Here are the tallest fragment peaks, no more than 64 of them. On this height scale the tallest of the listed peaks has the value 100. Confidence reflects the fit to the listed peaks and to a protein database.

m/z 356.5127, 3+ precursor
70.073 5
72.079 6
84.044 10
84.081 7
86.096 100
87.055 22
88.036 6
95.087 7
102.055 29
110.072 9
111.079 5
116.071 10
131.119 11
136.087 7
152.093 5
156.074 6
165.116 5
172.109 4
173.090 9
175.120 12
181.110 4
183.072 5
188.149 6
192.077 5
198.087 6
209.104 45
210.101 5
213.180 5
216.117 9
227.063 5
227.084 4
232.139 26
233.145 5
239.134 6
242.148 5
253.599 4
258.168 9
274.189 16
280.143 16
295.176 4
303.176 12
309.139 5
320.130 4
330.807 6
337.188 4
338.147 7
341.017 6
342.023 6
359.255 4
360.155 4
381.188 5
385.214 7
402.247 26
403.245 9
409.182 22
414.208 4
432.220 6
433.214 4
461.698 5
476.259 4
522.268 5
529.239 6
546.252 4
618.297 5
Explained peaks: 175.12 -> y1 +R, 232.14 -> y2 +G, 303.18 -> y3 +A, 152.09 -> y3^2, 432.22 -> y4 +E, 209.10 -> b2 +AH, 280.14 -> b3 +A, 409.18 -> b4 +E, 522.27 -> b5 +I, 414.21 -> y4-18, 529.24 -> y5-17, 618.30 -> b6-18, 181.11 -> a2, 381.19 -> a4, 338.15 -> int HAE, 84.04 -> imm(E-18), 86.10 -> imm(L/I), 87.06 -> imm(N), 102.06 -> imm(E), 110.07 -> imm(H)
Candidates: {"AHAEINEAGR": "99%"}
Molecular formula: C43H70N16O16; Theoretical neutral mass: 1066.5156 Da; Error: +0.7 ppm; Explained intensity: 55%; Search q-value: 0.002; Stretches of unproven order: A1-H2

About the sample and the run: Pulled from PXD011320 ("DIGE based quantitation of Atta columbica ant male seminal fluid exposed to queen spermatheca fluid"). enzyme=trypsin. The instrument used was 6550 iFunnel Q-TOF LC/MS.